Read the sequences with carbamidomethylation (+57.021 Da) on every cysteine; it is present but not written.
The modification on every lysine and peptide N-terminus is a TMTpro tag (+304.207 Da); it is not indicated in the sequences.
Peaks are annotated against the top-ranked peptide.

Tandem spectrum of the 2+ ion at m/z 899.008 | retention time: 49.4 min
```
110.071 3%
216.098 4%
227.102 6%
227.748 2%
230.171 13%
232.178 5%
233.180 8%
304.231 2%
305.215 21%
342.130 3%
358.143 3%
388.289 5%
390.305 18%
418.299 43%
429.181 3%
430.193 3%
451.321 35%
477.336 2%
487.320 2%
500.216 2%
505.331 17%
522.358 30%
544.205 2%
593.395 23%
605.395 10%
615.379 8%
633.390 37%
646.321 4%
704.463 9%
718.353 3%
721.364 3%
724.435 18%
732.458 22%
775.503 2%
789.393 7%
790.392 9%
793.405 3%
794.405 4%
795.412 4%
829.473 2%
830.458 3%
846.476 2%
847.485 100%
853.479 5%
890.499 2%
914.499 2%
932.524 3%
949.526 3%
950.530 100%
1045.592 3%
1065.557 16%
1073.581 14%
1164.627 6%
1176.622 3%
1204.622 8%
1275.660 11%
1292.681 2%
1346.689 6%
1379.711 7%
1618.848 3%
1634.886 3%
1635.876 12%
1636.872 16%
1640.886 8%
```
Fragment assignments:
ion	m/z
y1 +K	451.321
y2 +A	522.358
y3 +A	593.395
y4 +M	724.435
y5 +E	853.479
y6 +P	950.530
y7 +D	1065.557
y8 +V	1164.627
y9 +Q	1292.681
y10 +S	1379.711
b1 +L	418.299
b2 +S	505.331
b3 +Q	633.390
b4 +V	732.458
b5 +D	847.485
b7 +PE	1073.581
b8 +M	1204.622
b9 +A	1275.660
b10 +A	1346.689
y6-H2O	932.524
b2-H2O	487.320
b3-H2O	615.379
b5-H2O	829.473
b5-NH3	830.458
a1	390.305
a2	477.336
a3	605.395
a4	704.463
a7	1045.592
a8	1176.622
prec-NH3²⁺	890.499
internal SQ	216.098
internal PE	227.102
internal DPE	342.130
internal PEM	358.143
internal PEMA	429.181
internal SQVD	430.193
internal PEMAA	500.216
tag ion	305.215
Candidate: LSQVDPEMAAK, 99%
Modifications: only the fixed ones
Formula: C66[13C]14H135N15[15N]4O24S
Theoretical neutral mass: 1795.9999 Da
Cleavages seen: 10 of 10
Taxon: Homo sapiens
Order not shown by the fragments: none

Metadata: Sample: Homo sapiens. Recorded for this sample: material: cells. Enzyme used for proteolysis: trypsin. Fragmentation mode: HCD.